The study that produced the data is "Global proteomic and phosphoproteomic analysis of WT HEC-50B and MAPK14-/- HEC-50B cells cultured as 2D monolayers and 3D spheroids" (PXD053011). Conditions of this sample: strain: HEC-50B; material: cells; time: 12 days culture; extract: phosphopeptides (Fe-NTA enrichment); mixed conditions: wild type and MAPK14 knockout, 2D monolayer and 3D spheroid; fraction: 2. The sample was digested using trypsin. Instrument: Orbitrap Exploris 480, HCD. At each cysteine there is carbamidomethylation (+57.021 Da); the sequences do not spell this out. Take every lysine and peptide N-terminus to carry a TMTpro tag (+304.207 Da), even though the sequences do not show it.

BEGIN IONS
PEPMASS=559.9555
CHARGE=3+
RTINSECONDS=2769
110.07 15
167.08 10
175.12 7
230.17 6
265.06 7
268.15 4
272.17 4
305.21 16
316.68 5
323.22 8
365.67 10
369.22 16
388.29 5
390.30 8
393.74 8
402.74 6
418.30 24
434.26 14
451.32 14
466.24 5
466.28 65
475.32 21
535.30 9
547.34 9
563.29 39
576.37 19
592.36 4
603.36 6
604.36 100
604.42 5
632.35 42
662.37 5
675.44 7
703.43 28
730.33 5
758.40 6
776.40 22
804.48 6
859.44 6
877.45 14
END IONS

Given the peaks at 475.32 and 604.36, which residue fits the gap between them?
The gap comes to 129.04. The residue that fits is glutamate (E), residue mass 129.04.

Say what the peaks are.
b3 604.36, y4 466.28, y6-H3PO4 632.35, b4 703.43, b1 418.30, y8-H3PO4 776.40, b2 475.32, a3 576.37, y3 369.22, intact tag 305.21, y9-H3PO4 877.45, y6(2+) 365.67, y5-H3PO4 535.30, a1 390.30, a4 675.44, PS(+79.97) internal 265.06, y1 175.12, b5 804.48, y6-H3PO4(2+) 316.68, y6 730.33, y2 272.17, y5-H3PO4(2+) 268.15

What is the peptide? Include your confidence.
LGEVTGSPS(+79.97)PPPR (99%)

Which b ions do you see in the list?
b1, b2, b3, b4 and b5.

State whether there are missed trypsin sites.
It has none.

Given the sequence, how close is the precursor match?
The m/z should be 559.9559 in theory, so the error is -0.8 ppm.